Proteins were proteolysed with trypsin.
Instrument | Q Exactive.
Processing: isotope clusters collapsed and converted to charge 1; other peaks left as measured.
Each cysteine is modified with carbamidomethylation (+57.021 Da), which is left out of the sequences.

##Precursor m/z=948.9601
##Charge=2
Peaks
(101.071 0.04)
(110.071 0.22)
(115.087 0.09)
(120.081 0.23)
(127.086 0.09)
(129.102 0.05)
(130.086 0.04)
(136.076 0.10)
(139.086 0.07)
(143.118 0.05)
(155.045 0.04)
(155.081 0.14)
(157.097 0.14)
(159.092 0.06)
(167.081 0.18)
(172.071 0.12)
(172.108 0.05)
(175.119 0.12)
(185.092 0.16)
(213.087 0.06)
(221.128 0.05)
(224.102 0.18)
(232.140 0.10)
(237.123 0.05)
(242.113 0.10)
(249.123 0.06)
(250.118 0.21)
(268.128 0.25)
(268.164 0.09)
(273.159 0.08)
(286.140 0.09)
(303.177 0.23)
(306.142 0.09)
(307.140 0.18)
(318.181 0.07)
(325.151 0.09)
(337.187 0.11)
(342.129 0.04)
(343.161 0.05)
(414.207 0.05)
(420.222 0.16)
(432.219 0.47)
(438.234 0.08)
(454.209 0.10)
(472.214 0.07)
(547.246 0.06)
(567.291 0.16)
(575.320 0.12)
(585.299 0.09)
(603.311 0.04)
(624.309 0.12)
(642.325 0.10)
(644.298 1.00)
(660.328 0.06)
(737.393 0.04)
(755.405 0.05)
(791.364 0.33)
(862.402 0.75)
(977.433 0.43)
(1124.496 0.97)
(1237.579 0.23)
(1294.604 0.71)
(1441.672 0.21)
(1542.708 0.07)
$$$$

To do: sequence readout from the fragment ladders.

Precursor m/z 948.9601, charge 2+, neutral mass 1895.906 Da.

y ions: C-terminus first, starting mass water plus a proton (19.018):
y1 175.119: +156.101 = R
y2 232.140: +57.021 = G
y3 303.177: +71.037 = A
y4 432.219: +129.042 = E
y5 547.246: +115.027 = D
y6 644.298: +97.052 = P
y7 791.364: +147.066 = F
y8 862.402: +71.038 = A
y9 977.433: +115.031 = D
y10 1124.496: +147.063 = F
y11 1237.579: +113.083 = L/I
y12 1294.604: +57.025 = G
y13 1441.672: +147.068 = F
y14 1542.708: +101.036 = T
MH+ - last y ion: 354.20 = unidentified residues

The b ions, taken from the N-terminus, build up from a proton (1.007):
b ion 268.164: +267.157 = unidentified residues
b ion 603.311: +335.147 = unidentified residues
b ion 660.328: +57.017 = G

Joining the ladders at b 268.164 and y 1542.708: 87.05 = S

Sequence with mass gaps: [gap 267.157]STFGLFDAFPDEAGR. L stands for leucine or isoleucine, which have the same mass.

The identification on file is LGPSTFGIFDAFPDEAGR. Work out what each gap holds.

267.157: LGP, 267.158 by calculation
The peptide's calculated mass is 1895.905 Da.

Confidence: near certain
Fragment annotation: 644.298 y6, 1124.496 y10, 862.402 y8, 1294.604 y12, 432.219 y4, 977.433 y9, 791.364 y7, 268.128 internal PST-18, 120.081 immonium F, 303.177 y3, 1237.579 y11, 1441.672 y13, 224.102 internal GPS-18, 167.081 internal PS-18, 185.092 internal PS, 157.097 internal PS-28, 155.081 internal GP, 175.119 y1, 575.320 a6, 337.187 b4-18, 232.140 y2, 242.113 internal GPS, 642.325 b7-18, 268.164 b3, 306.142 internal TFG, 286.140 internal PST, 585.299 b6-18, 127.086 internal GP-28, 438.234 b5-18, 1542.708 y14, 318.181 internal FGI, 660.328 b7, 249.123 internal TF, 213.087 internal PD, 547.246 y5, 221.128 internal TF-28, 343.161 internal GPST, 755.405 b8-18, 414.207 y4-18, 143.118 a2, 603.311 b6, 342.129 internal PDE